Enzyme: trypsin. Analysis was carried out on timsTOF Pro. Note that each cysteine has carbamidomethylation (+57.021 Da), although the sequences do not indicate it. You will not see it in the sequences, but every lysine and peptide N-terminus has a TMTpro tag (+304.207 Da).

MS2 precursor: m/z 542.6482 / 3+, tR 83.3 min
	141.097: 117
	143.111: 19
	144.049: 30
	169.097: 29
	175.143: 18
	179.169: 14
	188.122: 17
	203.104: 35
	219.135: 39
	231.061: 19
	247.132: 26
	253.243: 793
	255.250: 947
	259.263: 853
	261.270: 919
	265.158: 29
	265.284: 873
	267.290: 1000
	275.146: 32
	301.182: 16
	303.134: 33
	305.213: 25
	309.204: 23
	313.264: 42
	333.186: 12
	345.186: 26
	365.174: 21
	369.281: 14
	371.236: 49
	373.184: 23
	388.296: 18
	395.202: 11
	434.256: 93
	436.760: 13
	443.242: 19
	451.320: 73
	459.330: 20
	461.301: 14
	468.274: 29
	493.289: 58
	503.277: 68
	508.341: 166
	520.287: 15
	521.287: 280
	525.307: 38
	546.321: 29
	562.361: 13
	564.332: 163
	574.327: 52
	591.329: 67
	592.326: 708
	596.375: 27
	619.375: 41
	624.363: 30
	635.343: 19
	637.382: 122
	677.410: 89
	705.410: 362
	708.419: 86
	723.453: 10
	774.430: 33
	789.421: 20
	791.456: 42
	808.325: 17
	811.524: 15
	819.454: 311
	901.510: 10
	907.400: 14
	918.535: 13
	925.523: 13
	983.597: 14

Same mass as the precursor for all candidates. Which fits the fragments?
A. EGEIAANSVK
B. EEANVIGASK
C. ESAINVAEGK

Option C, ESAINVAEGK. A count of matched b and y ions gives 2 for A, 2 for B and 9 for C.

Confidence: 0.99
Peaks accounted for: [(592.326, "b3"), (705.410, "b4"), (819.454, "b5"), (521.287, "b2"), (508.341, "y2"), (564.332, "a3"), (637.382, "y3"), (434.256, "b1"), (677.410, "a4"), (708.419, "y4"), (451.320, "y1"), (503.277, "b2-18"), (493.289, "a2"), (791.456, "a5"), (619.375, "y3-18"), (305.213, "intact tag")]